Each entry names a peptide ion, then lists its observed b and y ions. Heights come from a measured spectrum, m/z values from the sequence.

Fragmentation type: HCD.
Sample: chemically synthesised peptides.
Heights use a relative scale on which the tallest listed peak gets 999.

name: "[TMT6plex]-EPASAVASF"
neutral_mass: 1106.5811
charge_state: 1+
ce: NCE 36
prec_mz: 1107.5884
productMz: [942.51, 855.48, 784.44, 749.38, 685.37, 614.33, 527.30, 456.27, 359.21, 253.12, 166.09]
ab: [60, 200, 430, 30, 839, 629, 250, 190, 999, 20, 20]
assignment: ["b8", "b7", "b6", "y8", "b5", "b4", "b3", "b2", "b1", "y2", "y1"]

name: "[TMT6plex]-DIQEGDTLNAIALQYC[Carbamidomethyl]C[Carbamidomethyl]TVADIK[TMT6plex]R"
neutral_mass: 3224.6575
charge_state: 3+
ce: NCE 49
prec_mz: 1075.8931
productMz: [1286.64, 1215.61, 1191.67, 1101.56, 988.48, 930.59, 887.43, 831.52, 772.40, 760.49, 715.38, 645.46, 586.34, 532.38, 458.28, 345.20, 323.23, 175.12]
ab: [20, 70, 10, 50, 230, 10, 659, 20, 170, 10, 330, 150, 599, 30, 500, 999, 20, 240]
assignment: ["b10", "b9", "y8", "b8", "b7", "y6", "b6", "y5", "b5", "y4", "b4", "y3", "b3", "y2", "b2", "b1", "y3^2", "y1"]

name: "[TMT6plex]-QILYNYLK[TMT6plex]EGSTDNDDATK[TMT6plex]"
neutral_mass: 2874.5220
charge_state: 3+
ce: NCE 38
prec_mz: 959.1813
productMz: [1252.59, 1164.59, 1146.57, 1137.65, 1107.08, 1065.04, 1024.57, 1008.02, 1007.48, 992.54, 926.49, 892.46, 869.95, 861.50, 840.99, 812.48, 778.41, 747.96, 747.46, 663.39, 584.40, 548.36, 477.32, 471.31, 376.28, 358.23]
ab: [100, 70, 60, 80, 50, 50, 120, 40, 80, 50, 40, 290, 80, 190, 40, 110, 60, 160, 200, 340, 480, 629, 180, 619, 629, 999]
assignment: ["y10", "b16^2", "y16^2", "b7", "b15^2", "y15^2", "b6", "y14^2", "y7", "b13^2", "y13^2", "y6", "y12^2", "b5", "b10^2", "b9^2", "y5", "b8^2", "b4", "y4", "b3", "y3", "y2", "b2", "y1", "b1"]

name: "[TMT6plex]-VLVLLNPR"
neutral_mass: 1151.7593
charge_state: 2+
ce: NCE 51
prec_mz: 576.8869
productMz: [824.54, 767.56, 711.45, 654.48, 612.38, 541.39, 499.30, 442.32, 386.21, 329.24, 272.17, 175.12]
ab: [60, 20, 50, 290, 60, 909, 50, 999, 60, 659, 320, 390]
assignment: ["y7", "b5", "y6", "b4", "y5", "b3", "y4", "b2", "y3", "b1", "y2", "y1"]

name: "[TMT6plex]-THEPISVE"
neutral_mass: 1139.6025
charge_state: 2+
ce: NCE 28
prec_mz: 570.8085
productMz: [993.56, 894.49, 807.46, 694.37, 597.32, 544.30, 497.28, 468.28, 447.75, 404.23, 347.69, 334.16, 331.22, 247.13, 148.06]
ab: [17, 135, 237, 34, 745, 220, 220, 152, 898, 999, 711, 119, 17, 254, 186]
assignment: ["b7", "b6", "b5", "b4", "b3", "y5", "b7^2", "b2", "b6^2", "b5^2", "b4^2", "y3", "b1", "y2", "y1"]

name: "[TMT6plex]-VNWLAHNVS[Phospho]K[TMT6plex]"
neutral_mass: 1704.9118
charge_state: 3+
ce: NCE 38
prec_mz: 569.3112
productMz: [950.54, 813.48, 742.44, 629.36, 582.33, 543.27, 532.80, 475.77, 447.23, 443.28, 376.28, 329.24]
ab: [30, 999, 529, 619, 70, 60, 360, 310, 80, 240, 440, 110]
assignment: ["b6", "b5", "b4", "b3", "b8^2", "y2", "b7^2", "b6^2", "y5^2", "b2", "y1", "b1"]

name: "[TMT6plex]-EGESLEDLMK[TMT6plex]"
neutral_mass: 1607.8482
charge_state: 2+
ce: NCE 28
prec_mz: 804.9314
productMz: [1250.65, 1233.59, 1102.55, 1064.59, 989.46, 977.55, 874.44, 864.47, 745.39, 735.43, 632.31, 620.40, 545.28, 507.32, 416.23, 376.28, 359.21]
ab: [133, 200, 133, 200, 799, 67, 200, 200, 133, 266, 133, 999, 400, 200, 67, 533, 333]
assignment: ["y9", "b9", "b8", "y7", "b7", "y6", "b6", "y5", "b5", "y4", "b4", "y3", "b3", "y2", "b2", "y1", "b1"]

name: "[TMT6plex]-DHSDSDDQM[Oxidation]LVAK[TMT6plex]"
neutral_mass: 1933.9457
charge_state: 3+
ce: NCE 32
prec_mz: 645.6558
productMz: [1276.49, 1129.46, 1001.40, 886.37, 806.50, 771.35, 744.83, 695.29, 684.32, 659.47, 638.75, 569.29, 565.23, 546.38, 501.20, 482.26, 447.31, 443.69, 386.18, 376.28, 345.20, 342.66]
ab: [30, 110, 180, 80, 50, 30, 20, 120, 70, 360, 949, 20, 859, 679, 280, 50, 999, 90, 20, 250, 20, 40]
assignment: ["b9", "b8", "b7", "b6", "y5", "b5", "b11^2", "b10^2", "b4", "y4", "b9^2", "b3", "b8^2", "y3", "b7^2", "b2", "y2", "b6^2", "b5^2", "y1", "b1", "b4^2"]

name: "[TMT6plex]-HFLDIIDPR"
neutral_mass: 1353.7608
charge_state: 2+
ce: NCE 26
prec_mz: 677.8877
productMz: [1083.60, 968.58, 855.49, 742.41, 627.38, 613.37, 514.30, 367.23, 272.17, 175.12]
ab: [719, 20, 30, 80, 20, 30, 20, 30, 999, 30]
assignment: ["b7", "b6", "b5", "b4", "b3", "y5", "b2", "b1", "y2", "y1"]